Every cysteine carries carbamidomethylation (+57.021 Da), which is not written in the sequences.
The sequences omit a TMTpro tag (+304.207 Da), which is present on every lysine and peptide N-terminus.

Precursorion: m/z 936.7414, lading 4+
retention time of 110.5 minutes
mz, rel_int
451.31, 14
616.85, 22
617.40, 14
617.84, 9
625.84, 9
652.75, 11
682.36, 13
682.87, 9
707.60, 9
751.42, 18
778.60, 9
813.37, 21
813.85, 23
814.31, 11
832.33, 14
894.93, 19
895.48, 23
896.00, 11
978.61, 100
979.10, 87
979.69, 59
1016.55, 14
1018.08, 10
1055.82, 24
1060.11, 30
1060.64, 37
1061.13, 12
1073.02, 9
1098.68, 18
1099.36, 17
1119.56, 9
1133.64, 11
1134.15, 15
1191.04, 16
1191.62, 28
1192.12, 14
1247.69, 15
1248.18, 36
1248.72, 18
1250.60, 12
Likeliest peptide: LMSDPDSSIIDFYPEDFAIDLN[+0.9840]GKK
Probability correct: 80%
Measured neutral mass: 3742.936 Da
Ion assignments: y1 = 451.31, y4 = 1055.82, y12^2+ = 978.61, y13^2+ = 1060.11, y14^2+ = 1133.64, y15^2+ = 1191.62, y16^2+ = 1247.69, y16^3+ = 832.33, b4 = 751.42, b9 = 1250.60, b12^2+ = 813.85, b13^2+ = 894.93, b8-H2O = 1119.56

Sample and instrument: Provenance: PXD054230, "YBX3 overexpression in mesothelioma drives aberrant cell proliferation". The specimen is from Homo sapiens. The sample: material: cultured cells; mixed conditions: mesothelioma patient-derived cell lines 7T, 8T, 13T and healthy primary control cells. Protein digestion was performed with trypsin. Spectra were acquired by CID fragmentation; the instrument was Orbitrap Fusion Lumos. Fragment tolerance: 0.5 m/z.